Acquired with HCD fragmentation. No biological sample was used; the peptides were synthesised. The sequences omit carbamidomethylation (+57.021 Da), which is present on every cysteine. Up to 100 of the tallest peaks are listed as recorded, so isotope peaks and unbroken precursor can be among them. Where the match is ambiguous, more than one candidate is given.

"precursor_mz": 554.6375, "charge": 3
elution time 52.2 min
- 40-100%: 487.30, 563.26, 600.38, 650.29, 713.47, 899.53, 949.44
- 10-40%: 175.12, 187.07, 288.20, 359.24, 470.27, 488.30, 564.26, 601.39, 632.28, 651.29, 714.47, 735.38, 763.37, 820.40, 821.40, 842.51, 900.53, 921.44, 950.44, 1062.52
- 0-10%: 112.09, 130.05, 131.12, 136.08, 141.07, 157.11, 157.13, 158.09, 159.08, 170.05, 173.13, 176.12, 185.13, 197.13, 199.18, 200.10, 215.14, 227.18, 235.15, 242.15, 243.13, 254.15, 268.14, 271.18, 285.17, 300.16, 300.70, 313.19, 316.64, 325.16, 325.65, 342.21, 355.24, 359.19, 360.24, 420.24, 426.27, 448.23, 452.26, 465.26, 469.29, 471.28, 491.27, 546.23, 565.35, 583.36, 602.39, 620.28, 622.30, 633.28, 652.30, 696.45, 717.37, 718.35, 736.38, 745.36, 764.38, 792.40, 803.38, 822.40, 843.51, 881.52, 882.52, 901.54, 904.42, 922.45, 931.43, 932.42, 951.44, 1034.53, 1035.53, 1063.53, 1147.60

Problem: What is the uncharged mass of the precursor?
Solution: It is 1660.891 Da, since (m/z − 1.00728) × 3 gives that value.

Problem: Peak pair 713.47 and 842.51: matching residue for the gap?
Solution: Taking the difference yields 129.04, in agreement with glutamate (E), residue mass 129.04.

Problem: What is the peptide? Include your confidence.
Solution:
* RQYDSIGELLQALR 99%

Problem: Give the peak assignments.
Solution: 175.12 y1, 288.20 y2, 359.24 y3, 487.30 y4, 600.38 y5, 300.70 y5^2+, 713.47 y6, 842.51 y7, 899.53 y8, 285.17 b2, 448.23 b3, 563.26 b4, 650.29 b5, 325.65 b5^2+, 763.37 b6, 820.40 b7, 949.44 b8, 1062.52 b9, 157.11 y1-H2O, 158.09 y1-NH3, 271.18 y2-NH3, 342.21 y3-NH3, 469.29 y4-H2O, 470.27 y4-NH3, 583.36 y5-NH3, 696.45 y6-NH3, 881.52 y8-H2O, 268.14 b2-NH3, 546.23 b4-NH3, 632.28 b5-H2O, 316.64 b5-H2O^2+, 745.36 b6-H2O, 931.43 b8-H2O, 932.42 b8-NH3, 420.24 a3, 622.30 a5, 735.38 a6, 792.40 a7, 921.44 a8, 1034.53 a9, 157.13 AL-CO internal, 159.08 GE-CO internal, 185.13 AL internal, 187.07 GE internal, 199.18 LL-CO internal, 200.10 QA internal, 215.14 EL-CO internal, 227.18 LL internal, 242.15 LQ internal, 243.13 EL internal, 300.16 IGE internal, 313.19 LQA internal, 355.24 LLQ internal, 426.27 LLQA internal, 112.09 immonium R-NH3, 136.08 immonium Y, 176.12 y1 iso1, 360.24 y3 iso1, 471.28 y4-NH3 iso1, 488.30 y4 iso1, 564.26 b4 iso1, 601.39 y5 iso1, 602.39 y5 iso2, 633.28 b5-H2O iso1, 651.29 b5 iso1, 652.30 b5 iso2, 714.47 y6 iso1, 736.38 a6 iso1, 764.38 b6 iso1, 821.40 b7 iso1, 822.40 b7 iso2, 843.51 y7 iso1, 882.52 y8-H2O iso1, 900.53 y8 iso1, 901.54 y8 iso2, 922.45 a8 iso1, 950.44 b8 iso1, 951.44 b8 iso2, 1035.53 a9 iso1, 1063.53 b9 iso1

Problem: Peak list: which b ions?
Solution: b2, b3, b4, b5, b6, b7, b8 and b9.

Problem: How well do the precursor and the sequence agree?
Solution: Calculated m/z 554.6372 implies an error of +0.6 ppm.

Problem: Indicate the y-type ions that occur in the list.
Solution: y1, y2, y3, y4, y5, y6, y7 and y8.